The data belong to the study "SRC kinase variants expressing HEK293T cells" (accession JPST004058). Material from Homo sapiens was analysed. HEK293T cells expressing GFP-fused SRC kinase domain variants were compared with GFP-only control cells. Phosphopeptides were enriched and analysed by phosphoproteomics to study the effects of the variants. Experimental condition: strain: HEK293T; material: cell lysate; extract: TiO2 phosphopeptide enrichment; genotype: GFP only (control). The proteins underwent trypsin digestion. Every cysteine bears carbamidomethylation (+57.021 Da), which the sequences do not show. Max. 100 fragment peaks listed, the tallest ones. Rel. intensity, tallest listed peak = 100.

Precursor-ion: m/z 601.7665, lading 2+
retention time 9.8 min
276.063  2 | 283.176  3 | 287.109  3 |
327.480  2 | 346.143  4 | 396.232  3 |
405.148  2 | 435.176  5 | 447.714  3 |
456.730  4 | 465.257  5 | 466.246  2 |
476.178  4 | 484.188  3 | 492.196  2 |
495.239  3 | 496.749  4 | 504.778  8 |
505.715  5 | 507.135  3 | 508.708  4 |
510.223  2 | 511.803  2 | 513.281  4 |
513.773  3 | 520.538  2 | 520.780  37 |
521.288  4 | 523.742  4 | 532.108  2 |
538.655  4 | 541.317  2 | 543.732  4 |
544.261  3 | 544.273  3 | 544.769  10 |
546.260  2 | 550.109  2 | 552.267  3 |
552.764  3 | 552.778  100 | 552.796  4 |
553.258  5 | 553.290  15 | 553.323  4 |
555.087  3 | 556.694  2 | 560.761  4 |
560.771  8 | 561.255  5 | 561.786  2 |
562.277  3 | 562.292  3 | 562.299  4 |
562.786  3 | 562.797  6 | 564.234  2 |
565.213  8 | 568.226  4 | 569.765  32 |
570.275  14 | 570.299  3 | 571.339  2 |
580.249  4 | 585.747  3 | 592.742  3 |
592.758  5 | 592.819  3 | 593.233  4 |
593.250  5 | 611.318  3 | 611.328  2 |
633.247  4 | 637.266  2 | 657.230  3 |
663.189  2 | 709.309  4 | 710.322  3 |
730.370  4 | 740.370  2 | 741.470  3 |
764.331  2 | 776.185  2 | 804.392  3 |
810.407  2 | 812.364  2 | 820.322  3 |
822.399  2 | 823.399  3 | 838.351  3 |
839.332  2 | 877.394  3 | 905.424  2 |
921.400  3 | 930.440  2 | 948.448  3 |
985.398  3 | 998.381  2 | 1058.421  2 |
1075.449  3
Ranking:
- RGS(ph)LSQEM(ox)AK (medium, 70%)
- RGSLS(ph)QEM(ox)AK (very low, 25%)
Localization is not certain.
Protein: Biorientation of chromosomes in cell division protein 1-like 1 (BOD1L1, Q8NFC6) | Protein's organism: Homo sapiens | Measured neutral mass: 1201.518 Da
Labelled peaks (best match):
  346.143 b6-H2O^2+
  396.232 b4-H3PO4
  476.178 internal QEM(ox)A
  484.188 b8-H2O^2+
  552.778 p-H3PO4^2+
  569.765 p-CH4SO^2+
  592.758 p-H2O^2+
  593.250 p-NH3^2+
  611.328 b6-H3PO4
  709.309 b6
  740.370 b7-H3PO4
  804.392 y7-H2O
  820.322 b7-H2O
  822.399 y7
  838.351 b7
  948.448 y9-H3PO4
  985.398 b8